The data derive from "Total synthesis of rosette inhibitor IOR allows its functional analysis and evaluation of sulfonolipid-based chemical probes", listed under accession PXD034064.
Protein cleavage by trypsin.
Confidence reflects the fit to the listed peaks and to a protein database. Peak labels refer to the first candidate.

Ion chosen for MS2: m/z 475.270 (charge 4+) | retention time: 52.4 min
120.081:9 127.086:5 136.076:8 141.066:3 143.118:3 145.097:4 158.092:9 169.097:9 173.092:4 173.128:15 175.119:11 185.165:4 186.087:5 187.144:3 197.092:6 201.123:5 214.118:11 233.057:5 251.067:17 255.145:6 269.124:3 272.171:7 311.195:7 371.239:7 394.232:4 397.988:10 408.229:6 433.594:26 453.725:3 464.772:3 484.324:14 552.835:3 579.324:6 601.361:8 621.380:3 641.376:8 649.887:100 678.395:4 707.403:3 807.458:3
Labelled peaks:
145.097	int AT-CO
158.092	y1-NH3
173.092	int AT
173.128	int TV-CO
175.119	y1
186.087	int NA
197.092	b2-NH3
201.123	int TV
214.118	b2
255.145	y2-NH3
272.171	y2
311.195	y5++
371.239	y3
433.594	y11+++
484.324	y4
552.835	y9++
579.324	int PPRVE
601.361	y10++
621.380	y5
641.376	y11-NH3++
649.887	y11++
678.395	int PPRVEV
707.403	y12++
807.458	y14++
Candidates, best first:
- VNATVDPPRVEVHLVPR: 0.99
Modified residues: none; Formula: C84H140N26O24; Monoisotopic mass: 1897.0534 Da; Explained intensity: 74%; Protein: Transcription elongation factor SPT5 (PTSG_12984, F2UPD0); Organism: Salpingoeca rosetta; Order not fixed by the main ion series: V1-N2, T4-V5, R9-V12